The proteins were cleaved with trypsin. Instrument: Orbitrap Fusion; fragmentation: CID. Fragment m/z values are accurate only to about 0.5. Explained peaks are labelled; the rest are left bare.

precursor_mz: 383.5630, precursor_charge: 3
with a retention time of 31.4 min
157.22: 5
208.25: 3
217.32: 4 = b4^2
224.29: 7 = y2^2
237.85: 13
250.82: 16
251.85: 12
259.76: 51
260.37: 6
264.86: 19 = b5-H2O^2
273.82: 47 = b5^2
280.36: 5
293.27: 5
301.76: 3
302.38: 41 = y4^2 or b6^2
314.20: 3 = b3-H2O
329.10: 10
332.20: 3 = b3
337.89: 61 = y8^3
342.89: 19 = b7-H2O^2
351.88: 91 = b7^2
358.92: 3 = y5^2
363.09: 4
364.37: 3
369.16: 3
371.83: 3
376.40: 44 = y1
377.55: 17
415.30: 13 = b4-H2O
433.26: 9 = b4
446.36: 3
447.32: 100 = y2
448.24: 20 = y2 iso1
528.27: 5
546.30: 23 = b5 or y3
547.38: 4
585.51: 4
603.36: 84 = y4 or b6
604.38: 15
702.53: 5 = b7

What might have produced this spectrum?
HGHTIGVAK[+229.1629], high

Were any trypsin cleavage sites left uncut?
None were missed.